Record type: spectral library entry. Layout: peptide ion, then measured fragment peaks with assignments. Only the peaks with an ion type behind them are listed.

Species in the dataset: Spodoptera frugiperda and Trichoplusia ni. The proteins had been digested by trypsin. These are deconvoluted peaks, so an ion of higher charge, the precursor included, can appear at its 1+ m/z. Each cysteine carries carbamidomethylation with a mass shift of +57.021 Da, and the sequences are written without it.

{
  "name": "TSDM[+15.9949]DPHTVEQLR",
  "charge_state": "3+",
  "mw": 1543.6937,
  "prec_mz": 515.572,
  "ms2": [[979.5321,100.0,"y8"],[745.4214,56.9,"y6"],[961.5226,41.5,"y8-H2O"],[1356.6222,38.6,"y11"],[882.4800,31.6,"y7"],[1443.6388,28.1,"y12"],[864.4702,21.4,"y7-H2O"],[1379.6564,20.0,"y12-CH4SO"],[644.3733,18.2,"y5"],[1241.5909,16.2,"y10"],[161.0920,16.1,"a2"],[189.0874,8.6,"b2"],[378.0968,7.8,"int(DM[+15.9949]D)"],[1338.6179,7.5,"y11-H2O"],[727.4088,7.3,"y6-H2O"],[175.1189,7.1,"y1"],[566.1727,6.7,"b5"],[465.1298,6.3,"int(SDM[+15.9949]D)"],[416.2600,5.9,"y3"],[288.2050,5.2,"y2"],[171.0769,2.3,"b2-H2O"],[1094.5682,2.1,"y9"],[612.3009,2.1,"y10-H2O 2+"],[304.1116,2.0,"b3"]]
}
Estimated confidence: very high